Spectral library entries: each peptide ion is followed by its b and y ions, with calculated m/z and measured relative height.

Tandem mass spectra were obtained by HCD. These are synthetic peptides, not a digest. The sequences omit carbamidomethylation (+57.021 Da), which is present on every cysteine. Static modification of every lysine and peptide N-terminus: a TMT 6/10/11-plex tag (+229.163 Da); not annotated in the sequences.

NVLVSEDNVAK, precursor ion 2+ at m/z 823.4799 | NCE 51
<peaks>
[344.213,100] = b_1
[376.276,9] = y_1
[443.282,43] = b_2
[447.313,6] = y_2
[546.381,1] = y_3
[556.366,20] = b_3
[655.434,4] = b_4
</peaks>

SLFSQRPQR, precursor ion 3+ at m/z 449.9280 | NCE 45
<peaks>
[175.119,77] = y_1
[200.619,5] = y_3²⁺
[278.669,2] = y_4²⁺
[303.178,11] = y_2
[317.202,100] = b_1
[342.699,2] = y_5²⁺
[386.215,2] = y_6²⁺
[400.230,60] = y_3
[430.286,82] = b_2
[459.749,4] = y_7²⁺
[474.777,1] = b_6²⁺
[516.291,3] = y_8²⁺
[577.355,27] = b_3
[587.333,2] = b_8²⁺
[664.387,8] = b_4
[771.422,2] = y_6
[792.445,3] = b_5
</peaks>

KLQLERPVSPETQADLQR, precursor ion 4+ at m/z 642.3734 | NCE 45
<peaks>
[175.119,74] = y_1
[266.148,3] = y_4²⁺
[294.218,15] = b_1²⁺
[303.178,15] = y_2
[350.760,11] = b_2²⁺
[409.604,4] = b_6³⁺
[414.789,48] = b_3²⁺
[416.262,100] = y_3
[441.955,4] = b_7³⁺
[471.331,21] = b_4²⁺
[474.978,2] = b_8³⁺
[503.989,8] = b_9³⁺
[531.289,15] = y_4
[535.852,30] = b_5²⁺
[579.354,10] = b_11³⁺
[587.428,13] = b_1
[602.326,21] = y_5
[613.036,5] = b_12³⁺
[613.903,6] = b_6²⁺
[662.429,2] = b_7²⁺
[700.512,4] = b_2
[711.964,3] = b_8²⁺
[730.384,11] = y_6
[755.479,4] = b_9²⁺
[828.571,8] = b_3
[831.432,23] = y_7
[868.527,11] = b_11²⁺
[941.655,3] = b_4
[960.474,9] = y_8
[990.529,3] = y_17²⁺
[1057.527,16] = y_9
[1070.697,8] = b_5
[1076.112,2] = b_15²⁺
[1144.559,9] = y_10
[1243.628,3] = y_11
[1340.680,12] = y_12
</peaks>